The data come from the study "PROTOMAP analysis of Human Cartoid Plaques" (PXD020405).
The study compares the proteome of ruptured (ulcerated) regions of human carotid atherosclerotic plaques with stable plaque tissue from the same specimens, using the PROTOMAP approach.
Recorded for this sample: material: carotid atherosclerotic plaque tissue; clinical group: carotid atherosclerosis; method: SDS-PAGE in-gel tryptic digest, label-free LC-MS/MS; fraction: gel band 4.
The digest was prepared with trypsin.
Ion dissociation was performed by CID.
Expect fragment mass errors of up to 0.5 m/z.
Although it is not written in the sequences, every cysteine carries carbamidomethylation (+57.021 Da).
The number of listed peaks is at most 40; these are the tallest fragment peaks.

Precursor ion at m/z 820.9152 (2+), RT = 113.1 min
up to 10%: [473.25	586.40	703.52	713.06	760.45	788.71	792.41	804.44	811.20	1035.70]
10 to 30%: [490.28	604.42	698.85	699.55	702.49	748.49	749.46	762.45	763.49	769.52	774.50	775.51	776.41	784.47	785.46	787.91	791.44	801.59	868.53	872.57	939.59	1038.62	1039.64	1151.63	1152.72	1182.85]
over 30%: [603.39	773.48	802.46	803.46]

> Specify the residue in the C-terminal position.
K, lysine.

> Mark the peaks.
y4-NH3 (473.25), y4 (490.28), y5-NH3 (586.40), y5 (603.39), y5 M+1 (604.42), y6 (702.49), y6 M+1 (703.52), y12^2 (713.06), y7 (773.48), y7 M+1 (774.50), b7 (868.53), y8 (872.57), b8 (939.59), y9 (1035.70), b9 (1038.62), b9 M+1 (1039.64), b10 (1151.63), b10 M+1 (1152.72)

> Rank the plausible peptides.
TDLEM(ox)YVAVLNTQK
Confidence in the match: 99%